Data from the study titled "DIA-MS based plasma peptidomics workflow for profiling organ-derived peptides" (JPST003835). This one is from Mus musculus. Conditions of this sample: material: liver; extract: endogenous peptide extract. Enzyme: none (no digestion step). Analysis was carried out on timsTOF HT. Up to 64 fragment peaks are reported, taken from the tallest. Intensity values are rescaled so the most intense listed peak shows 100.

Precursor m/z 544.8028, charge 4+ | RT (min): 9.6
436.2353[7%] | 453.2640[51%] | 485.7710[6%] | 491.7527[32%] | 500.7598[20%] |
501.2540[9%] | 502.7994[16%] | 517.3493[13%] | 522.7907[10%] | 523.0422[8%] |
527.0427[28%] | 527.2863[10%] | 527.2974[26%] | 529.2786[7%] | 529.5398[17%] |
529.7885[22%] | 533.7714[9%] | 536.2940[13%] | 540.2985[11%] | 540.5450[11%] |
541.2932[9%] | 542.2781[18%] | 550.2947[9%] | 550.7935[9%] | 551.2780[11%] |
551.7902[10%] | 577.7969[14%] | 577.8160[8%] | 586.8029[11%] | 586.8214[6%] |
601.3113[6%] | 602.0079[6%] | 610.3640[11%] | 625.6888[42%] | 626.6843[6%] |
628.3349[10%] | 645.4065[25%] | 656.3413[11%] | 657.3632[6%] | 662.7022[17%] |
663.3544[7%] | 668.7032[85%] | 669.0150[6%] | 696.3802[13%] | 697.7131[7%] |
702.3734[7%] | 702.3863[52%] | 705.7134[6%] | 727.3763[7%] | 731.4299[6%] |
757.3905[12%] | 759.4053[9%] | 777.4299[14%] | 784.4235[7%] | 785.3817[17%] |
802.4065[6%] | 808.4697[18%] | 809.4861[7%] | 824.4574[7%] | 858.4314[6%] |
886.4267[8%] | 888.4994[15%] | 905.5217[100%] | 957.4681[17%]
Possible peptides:
1. ATEARPTTEKSVPYQRTLK - very strong
Share of listed intensity explained: 58% | Bond coverage: 12 of 18 | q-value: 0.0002 | Measured neutral mass: 2175.182 Da | Residues the ladder does not order: P6-T7, T8-E9, K10-S11, R16-K19
Assigned peaks:
y(7)	905.52
y(17)³⁺	668.70
y(18)³⁺	702.39
y(7)²⁺	453.26
y(16)³⁺	625.69
y(18)⁴⁺	527.04
y(18)⁴⁺ M+1	527.30
y(5)	645.41
y(6)	808.47
b(9)	957.47
y(8)²⁺	502.80
y(7)-NH3	888.50
b(11)-H2O²⁺	577.80
y(4)	517.35
b(14)-H2O²⁺	757.39
b(11)²⁺	586.80
p-H2O⁴⁺	540.30
p-NH3⁴⁺	540.55
y(10)²⁺	610.36
y(14)²⁺	824.46
b(7)	727.38
b(5)	529.28
y(15)³⁺	602.01